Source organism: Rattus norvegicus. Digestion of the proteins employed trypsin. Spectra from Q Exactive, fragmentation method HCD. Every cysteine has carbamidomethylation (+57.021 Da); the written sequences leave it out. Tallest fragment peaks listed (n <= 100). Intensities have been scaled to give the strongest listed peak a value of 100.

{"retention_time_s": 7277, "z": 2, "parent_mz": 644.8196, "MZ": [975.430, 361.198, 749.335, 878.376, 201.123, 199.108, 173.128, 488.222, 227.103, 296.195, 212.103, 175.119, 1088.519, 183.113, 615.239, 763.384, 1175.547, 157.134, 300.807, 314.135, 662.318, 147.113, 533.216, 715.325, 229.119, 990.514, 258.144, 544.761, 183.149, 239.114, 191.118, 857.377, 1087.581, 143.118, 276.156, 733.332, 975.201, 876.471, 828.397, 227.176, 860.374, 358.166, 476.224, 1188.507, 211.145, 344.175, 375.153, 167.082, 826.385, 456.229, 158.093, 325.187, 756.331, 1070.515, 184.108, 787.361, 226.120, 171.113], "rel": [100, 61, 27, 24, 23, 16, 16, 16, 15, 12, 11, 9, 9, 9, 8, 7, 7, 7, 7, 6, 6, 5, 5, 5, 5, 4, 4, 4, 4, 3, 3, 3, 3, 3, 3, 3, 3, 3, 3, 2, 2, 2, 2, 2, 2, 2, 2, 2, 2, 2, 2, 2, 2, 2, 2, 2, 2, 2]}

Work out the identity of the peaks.
175.119 [y1 +R]; 361.198 [y2 +W]; 476.224 [y3 +D]; 749.335 [y5 +SW]; 878.376 [y6 +E]; 975.430 [y7 +P]; 488.222 [y7²⁺]; 1088.519 [y8 +L]; 544.761 [y8²⁺]; 1175.547 [y9 +S]; 201.123 [b2 +LS]; 158.093 [y1-NH3]; 344.175 [y2-NH3]; 860.374 [y6-H2O]; 183.113 [b2-H2O]; 296.195 [b3-H2O]; 173.128 [a2]; 183.149 [internal LP-CO]; 199.108 [internal PE-CO]; 211.145 [internal LP]; 227.103 [internal PE]; 314.135 [internal PES]; 615.239 [internal PESWD]

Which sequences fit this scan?
* LSLPESWDWR, near certain, 99%

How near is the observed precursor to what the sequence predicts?
The calculated m/z equals 644.8197; accordingly, the error equals -0.1 ppm.

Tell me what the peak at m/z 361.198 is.
The m/z 361.198 peak is y2, meaning the last 2 residues (WR), charge 1+.